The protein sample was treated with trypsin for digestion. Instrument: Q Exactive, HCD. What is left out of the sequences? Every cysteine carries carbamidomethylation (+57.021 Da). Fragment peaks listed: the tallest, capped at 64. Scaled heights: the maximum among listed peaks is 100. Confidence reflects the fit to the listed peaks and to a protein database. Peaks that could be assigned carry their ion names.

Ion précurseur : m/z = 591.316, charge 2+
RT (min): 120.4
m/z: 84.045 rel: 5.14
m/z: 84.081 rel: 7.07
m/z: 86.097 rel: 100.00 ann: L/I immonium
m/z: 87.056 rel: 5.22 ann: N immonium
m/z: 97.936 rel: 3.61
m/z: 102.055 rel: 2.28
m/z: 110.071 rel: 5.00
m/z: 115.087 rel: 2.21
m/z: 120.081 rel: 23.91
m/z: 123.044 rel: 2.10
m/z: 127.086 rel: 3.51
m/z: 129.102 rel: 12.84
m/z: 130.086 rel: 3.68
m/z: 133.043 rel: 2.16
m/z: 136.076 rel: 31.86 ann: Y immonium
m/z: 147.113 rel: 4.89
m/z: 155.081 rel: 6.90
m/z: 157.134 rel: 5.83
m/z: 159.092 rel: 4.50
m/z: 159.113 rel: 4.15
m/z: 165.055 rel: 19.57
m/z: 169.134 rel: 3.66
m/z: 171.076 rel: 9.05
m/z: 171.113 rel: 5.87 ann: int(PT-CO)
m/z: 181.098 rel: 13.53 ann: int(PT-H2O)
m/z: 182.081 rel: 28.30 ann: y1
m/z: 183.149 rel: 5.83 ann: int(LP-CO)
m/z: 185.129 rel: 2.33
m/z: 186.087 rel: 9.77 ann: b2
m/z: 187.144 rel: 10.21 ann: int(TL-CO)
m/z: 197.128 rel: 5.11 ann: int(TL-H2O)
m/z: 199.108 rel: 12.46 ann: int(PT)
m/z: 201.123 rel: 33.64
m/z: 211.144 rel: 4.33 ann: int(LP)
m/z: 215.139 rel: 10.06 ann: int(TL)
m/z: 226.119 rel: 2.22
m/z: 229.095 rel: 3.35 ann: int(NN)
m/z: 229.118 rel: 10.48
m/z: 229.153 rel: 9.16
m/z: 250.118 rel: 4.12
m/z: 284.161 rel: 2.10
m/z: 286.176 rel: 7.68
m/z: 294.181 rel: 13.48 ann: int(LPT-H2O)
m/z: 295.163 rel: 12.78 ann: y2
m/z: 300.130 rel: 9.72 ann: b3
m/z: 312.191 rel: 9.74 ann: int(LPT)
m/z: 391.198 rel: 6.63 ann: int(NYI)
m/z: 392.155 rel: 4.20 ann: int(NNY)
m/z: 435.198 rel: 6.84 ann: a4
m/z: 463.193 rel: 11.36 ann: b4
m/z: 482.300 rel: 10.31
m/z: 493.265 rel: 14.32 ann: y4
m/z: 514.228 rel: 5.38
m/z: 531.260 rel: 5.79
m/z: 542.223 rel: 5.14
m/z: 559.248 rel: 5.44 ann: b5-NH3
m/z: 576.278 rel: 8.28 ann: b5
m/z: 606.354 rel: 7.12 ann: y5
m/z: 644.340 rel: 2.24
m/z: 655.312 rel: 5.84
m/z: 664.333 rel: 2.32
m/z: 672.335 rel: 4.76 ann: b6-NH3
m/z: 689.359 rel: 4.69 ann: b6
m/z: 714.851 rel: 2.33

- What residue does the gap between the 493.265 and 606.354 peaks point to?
  A residue mass of 113.084, that of leucine or isoleucine (L/I), matches the observed gap of 113.089.

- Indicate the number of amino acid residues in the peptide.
  It has 10 residues.

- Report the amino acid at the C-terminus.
  Y, that is, tyrosine.

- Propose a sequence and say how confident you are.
  ANNYILPTLY (secure, 99%)

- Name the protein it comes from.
  NADP-dependent oxidoreductase domain-containing protein (NEMVEDRAFT_v1g166341, A7S4K0), residues 151 to 160.

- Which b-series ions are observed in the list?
  b2, b3, b4, b5 and b6.

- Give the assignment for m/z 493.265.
  m/z 493.265: y4, the last 4 residues (PTLY), charge 1+.